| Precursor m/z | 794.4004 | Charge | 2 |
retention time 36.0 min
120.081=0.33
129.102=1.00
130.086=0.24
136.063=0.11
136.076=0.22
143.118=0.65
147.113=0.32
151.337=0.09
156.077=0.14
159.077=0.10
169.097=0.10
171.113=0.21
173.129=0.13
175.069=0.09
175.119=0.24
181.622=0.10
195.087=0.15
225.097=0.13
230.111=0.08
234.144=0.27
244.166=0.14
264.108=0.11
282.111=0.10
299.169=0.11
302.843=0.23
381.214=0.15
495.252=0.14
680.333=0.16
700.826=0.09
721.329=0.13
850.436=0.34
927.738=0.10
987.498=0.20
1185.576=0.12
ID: GIQGGTSHGLGQNFSK
How sure: firm
Modified residues: none
Chemical formula: C67H106N22O23
Theoretical neutral mass: 1586.7801 Da
Precursor mass error: +3.9 ppm
Matched intensity: 69%
Precursor neutral mass: 1586.786 Da
Residues the ladder does not order: G1-I2, G4-S7, G9-L10, G11-Q12
Peak identities:
120.081=0.33 immonium F
129.102=1.00 y1-H2O
130.086=0.24 y1-NH3
136.063=0.11 ?
136.076=0.22 ?
143.118=0.65 a2
147.113=0.32 y1
151.337=0.09 ?
156.077=0.14 ?
159.077=0.10 internal GT
169.097=0.10 ?
171.113=0.21 b2
173.129=0.13 ?
175.069=0.09 ?
175.119=0.24 ?
181.622=0.10 ?
195.087=0.15 internal HG
225.097=0.13 internal SH
230.111=0.08 ?
234.144=0.27 y2
244.166=0.14 ?
264.108=0.11 ?
282.111=0.10 ?
299.169=0.11 b3
302.843=0.23 ?
381.214=0.15 y3
495.252=0.14 y4
680.333=0.16 y6
700.826=0.09 y14-NH3 2+
721.329=0.13 b8-NH3
850.436=0.34 y8
927.738=0.10 ?
987.498=0.20 y9
1185.576=0.12 ?

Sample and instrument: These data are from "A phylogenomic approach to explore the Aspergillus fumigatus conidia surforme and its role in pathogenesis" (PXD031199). Experimental condition: material: conidial surface peptides (trypsin shaving); medium: potato dextrose agar. Digested with trypsin. Data acquired on Q Exactive HF.